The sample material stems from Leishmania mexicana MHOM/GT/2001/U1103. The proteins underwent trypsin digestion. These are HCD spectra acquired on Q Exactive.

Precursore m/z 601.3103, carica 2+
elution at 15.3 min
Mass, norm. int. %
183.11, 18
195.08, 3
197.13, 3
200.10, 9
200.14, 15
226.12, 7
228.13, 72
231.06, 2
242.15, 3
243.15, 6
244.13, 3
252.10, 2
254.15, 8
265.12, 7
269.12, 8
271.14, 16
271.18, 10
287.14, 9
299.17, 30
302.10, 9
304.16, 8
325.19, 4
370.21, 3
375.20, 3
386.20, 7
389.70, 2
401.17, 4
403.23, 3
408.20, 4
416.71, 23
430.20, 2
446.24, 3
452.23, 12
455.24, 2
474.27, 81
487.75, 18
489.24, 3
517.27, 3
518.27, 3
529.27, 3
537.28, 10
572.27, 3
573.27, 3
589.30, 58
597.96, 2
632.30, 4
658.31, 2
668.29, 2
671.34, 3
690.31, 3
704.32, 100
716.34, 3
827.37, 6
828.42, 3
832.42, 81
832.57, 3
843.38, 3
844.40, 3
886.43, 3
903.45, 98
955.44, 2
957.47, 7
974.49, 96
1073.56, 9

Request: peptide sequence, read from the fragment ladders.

The neutral mass is 1200.606 Da for the 2+ precursor at m/z 601.3103.

The y ions, taken from the C-terminus, build up from water plus a proton (19.018):
y2 304.16: +285.14 = possibly E + R, or V + W (order not shown)
y3 403.23: +99.07 = V
y4 474.27: +71.04 = A
y5 589.30: +115.03 = D
y6 704.32: +115.02 = D
y7 832.42: +128.10 = K
y8 903.45: +71.03 = A
y9 974.49: +71.04 = A
y10 1073.56: +99.07 = V
MH+ exceeds the last y ion by 128.05, corresponding to possibly Q, or A + G (order not shown)

b series, reading in from the N-terminus, initial value a proton (1.007):
b? 228.13: +227.12 = possibly A + R, or L/I + N, or Q + V (order not shown)
b? 299.17: +71.04 = A
b? 370.21: +71.04 = A

Partial sequence: <128.05>VAAKDDAV<285.14>.

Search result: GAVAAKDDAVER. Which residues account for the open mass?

The gap of 128.05 is GA, calculated 128.059.
The gap of 285.14 is ER, calculated 285.144.
The peptide's calculated mass is 1200.610 Da.

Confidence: 0.99
What each peak is: 304.16 is y2, 403.23 is y3, 474.27 is y4, 589.30 is y5, 704.32 is y6, 832.42 is y7, 416.71 is y7++, 903.45 is y8, 452.23 is y8++, 974.49 is y9, 487.75 is y9++, 1073.56 is y10, 537.28 is y10++, 228.13 is b3, 299.17 is b4, 370.21 is b5, 287.14 is y2-NH3, 386.20 is y3-NH3, 408.20 is y7-NH3++, 886.43 is y8-NH3, 957.47 is y9-NH3, 200.14 is a3, 271.18 is a4, 231.06 is internal DD, 242.15 is internal AVA, 244.13 is internal KD, 302.10 is internal DDA, 401.17 is internal DDAV, 430.20 is internal AKDD